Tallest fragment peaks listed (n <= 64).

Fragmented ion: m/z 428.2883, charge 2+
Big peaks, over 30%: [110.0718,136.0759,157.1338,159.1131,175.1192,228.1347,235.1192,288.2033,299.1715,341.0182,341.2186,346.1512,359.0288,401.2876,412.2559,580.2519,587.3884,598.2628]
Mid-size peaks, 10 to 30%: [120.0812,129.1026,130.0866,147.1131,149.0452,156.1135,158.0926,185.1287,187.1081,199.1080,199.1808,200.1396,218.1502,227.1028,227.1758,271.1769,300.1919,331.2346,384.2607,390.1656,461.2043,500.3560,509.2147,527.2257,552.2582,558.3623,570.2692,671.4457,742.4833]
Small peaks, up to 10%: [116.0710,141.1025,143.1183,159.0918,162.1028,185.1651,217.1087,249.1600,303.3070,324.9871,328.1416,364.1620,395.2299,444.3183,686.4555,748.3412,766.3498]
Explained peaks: y1-H2O = 129.10, y1-NH3 = 130.09, y1 = 147.11, a2 = 157.13, b2 = 185.13, y2-H2O = 200.14, y2 = 218.15, y3 = 331.23, a4 = 384.26, b4-NH3 = 395.23, b4 = 412.26, y4 = 444.32, y5 = 558.36, y6 = 671.45, y7 = 742.48
Putative IDs:
- LAINLLAK (confidence 99%)
Monoisotopic mass: 854.5589 Da | Precursor mass error: +3.6 ppm | Explained intensity: 21% | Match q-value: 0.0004 | Order taken from the database: none
Likely interfering peptide: HPEYAVSVLLR, charge 3, m/z 428.58; its peaks: y1 = 175.12, b2 = 235.12, y2 = 288.20, b3 = 364.16, y3 = 401.29, y4 = 500.36, b4 = 527.23, y5 = 587.39, b5 = 598.26, y6 = 686.46

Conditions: Organism of origin: Mus musculus. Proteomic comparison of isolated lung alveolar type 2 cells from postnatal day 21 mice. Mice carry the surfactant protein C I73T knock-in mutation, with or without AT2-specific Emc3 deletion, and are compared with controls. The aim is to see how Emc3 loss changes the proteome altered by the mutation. AT2 cells isolated, proteins extracted by MPLEx, reduced, alkylated, trypsin digested, C18 desalted; nanoLC (70 cm C18) on Q Exactive HF-X, data-dependent HCD, label-free. Sample details: strain: C57BL/6J; material: isolated lung alveolar type 2 cells; genotype: Sftpc I73T knock-in with Emc3 deletion in AT2 cells (I73T/CreERT;Emc3 flox/flox). The enzyme used for digestion was trypsin. Fragment ions were generated by HCD.